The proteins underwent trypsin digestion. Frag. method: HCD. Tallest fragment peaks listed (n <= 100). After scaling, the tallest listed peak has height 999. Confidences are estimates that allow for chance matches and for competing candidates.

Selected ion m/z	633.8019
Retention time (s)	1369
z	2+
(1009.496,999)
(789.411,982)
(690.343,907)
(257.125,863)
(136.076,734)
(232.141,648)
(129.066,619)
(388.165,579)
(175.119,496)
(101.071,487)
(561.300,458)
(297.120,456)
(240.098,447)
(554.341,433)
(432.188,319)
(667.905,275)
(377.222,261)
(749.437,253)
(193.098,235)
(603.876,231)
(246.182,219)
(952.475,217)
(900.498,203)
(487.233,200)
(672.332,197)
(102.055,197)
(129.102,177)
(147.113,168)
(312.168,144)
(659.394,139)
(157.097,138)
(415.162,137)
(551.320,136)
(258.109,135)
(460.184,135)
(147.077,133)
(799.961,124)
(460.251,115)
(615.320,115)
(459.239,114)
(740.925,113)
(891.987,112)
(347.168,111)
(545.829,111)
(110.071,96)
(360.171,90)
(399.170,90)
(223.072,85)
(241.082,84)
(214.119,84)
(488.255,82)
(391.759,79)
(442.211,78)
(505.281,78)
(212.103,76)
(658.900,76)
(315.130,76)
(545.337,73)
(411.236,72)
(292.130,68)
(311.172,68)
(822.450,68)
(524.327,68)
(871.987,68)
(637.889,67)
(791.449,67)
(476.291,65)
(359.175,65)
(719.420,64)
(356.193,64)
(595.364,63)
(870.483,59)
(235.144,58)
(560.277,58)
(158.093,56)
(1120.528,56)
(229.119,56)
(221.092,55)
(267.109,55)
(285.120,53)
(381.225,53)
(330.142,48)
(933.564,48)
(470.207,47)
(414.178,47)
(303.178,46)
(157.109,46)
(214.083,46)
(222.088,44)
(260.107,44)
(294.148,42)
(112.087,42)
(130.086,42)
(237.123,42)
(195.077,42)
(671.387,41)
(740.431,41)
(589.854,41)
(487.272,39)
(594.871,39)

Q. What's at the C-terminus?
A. Arginine [R].

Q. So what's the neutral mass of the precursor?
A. (m/z − 1.00728) × 2 = 1265.589 Da.

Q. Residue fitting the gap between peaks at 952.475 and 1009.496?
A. Measured gap 57.021 versus residue mass 57.021: a match to glycine (G).

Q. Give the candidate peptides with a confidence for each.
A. EQGYVETLDGR
Reliability: high

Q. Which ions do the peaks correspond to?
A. imm. Q (101.07); a1 (102.06); imm. R-17 (112.09); imm. Y (136.08); y1-18 (157.11); y1-17 (158.09); y1 (175.12); internal-GY-28 (193.10); internal-GY (221.09); internal-VE (229.12); y2 (232.14); b2-18 (240.10); b2-17 (241.08); b2 (258.11); b3-18 (297.12); b3 (315.13); y3-17 (330.14); y3 (347.17); b4-18 (460.18); y4 (460.25); y10-18^2 (560.28); y5 (561.30); y6-18 (672.33); y6 (690.34); y7 (789.41); y8 (952.48); y9 (1009.50); y10-17 (1120.53)